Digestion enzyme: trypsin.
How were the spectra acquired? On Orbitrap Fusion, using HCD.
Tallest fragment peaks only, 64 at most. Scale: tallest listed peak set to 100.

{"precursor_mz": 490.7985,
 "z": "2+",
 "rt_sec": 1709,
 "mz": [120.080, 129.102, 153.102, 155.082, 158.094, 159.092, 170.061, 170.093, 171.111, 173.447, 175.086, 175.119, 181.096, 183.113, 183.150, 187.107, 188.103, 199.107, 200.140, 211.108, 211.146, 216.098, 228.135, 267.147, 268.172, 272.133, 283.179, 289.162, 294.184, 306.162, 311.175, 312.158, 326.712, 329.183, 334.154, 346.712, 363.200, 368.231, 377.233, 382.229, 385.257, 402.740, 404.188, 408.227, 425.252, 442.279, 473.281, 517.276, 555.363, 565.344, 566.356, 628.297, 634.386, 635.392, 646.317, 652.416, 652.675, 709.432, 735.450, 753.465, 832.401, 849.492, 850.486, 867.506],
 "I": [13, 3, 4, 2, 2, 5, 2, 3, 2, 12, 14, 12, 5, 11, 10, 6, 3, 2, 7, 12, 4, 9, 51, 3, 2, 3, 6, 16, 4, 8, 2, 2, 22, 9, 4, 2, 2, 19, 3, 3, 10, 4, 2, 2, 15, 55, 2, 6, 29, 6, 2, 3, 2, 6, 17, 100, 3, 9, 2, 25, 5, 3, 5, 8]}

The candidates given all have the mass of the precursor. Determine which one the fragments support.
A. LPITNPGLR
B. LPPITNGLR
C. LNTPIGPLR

C
Series b and y, matched ions: 5 for A, 3 for B and 11 for C.

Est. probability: 99%
Fragment matches:
* 175.119 = y1
* 385.257 = y3
* 442.279 = y4
* 555.363 = y5
* 652.416 = y6
* 326.712 = y6++
* 753.465 = y7
* 377.233 = y7++
* 867.506 = y8
* 228.135 = b2
* 329.183 = b3
* 158.094 = y1-NH3
* 368.231 = y3-NH3
* 425.252 = y4-NH3
* 635.392 = y6-NH3
* 735.450 = y7-H2O
* 849.492 = y8-H2O
* 850.486 = y8-NH3
* 211.108 = b2-NH3
* 311.175 = b3-H2O
* 312.158 = b3-NH3
* 408.227 = b4-H2O
* 200.140 = a2
* 155.082 = int. GP
* 171.111 = int. IG
* 181.096 = int. TP-H2O
* 183.150 = int. PI-CO
* 188.103 = int. NT-CO
* 199.107 = int. TP
* 211.146 = int. PI
* 216.098 = int. NT